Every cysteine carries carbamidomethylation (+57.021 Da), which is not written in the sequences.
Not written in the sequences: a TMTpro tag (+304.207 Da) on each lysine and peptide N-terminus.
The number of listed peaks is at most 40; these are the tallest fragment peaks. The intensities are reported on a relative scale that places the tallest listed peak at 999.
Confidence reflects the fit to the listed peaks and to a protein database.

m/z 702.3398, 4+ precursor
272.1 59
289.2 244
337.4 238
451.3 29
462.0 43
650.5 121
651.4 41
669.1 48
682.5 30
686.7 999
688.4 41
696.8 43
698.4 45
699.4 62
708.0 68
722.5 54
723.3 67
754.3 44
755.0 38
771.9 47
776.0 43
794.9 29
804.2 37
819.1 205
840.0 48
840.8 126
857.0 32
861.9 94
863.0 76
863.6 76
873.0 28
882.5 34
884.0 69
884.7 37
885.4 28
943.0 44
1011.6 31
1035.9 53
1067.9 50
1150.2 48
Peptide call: SM[+15.9949]NLRPEEDDVPWEDLRDNR
Chance of being right: 0.90
Also possible: none close
Chemical formula: C111[13C]7H185N33[15N]2O42S | Precursor mass error: -0.4 ppm | Bonds covered: 5 of 19 | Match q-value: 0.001 | Protein's organism: Mus musculus | Precursor neutral mass: 2805.330 Da | Order taken from the database: S1-R5, P6-D9, V11-D15, L16-D18, N19-R20
Peak labels:
m/z 289.2: y2+
m/z 337.4: y5++
m/z 462.0: b5++
m/z 650.5: y10++
m/z 708.0: y11++
m/z 754.3: b10++
m/z 943.0: y15++

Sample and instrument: Sample: Mus musculus. Sample conditions: material: cerebellum; tmt mix: wild type and Fmr1 knockout. The proteins underwent trypsin digestion. MS instrument: Orbitrap Eclipse | fragmentation: HCD. Fragment m/z values are accurate only to about 0.5.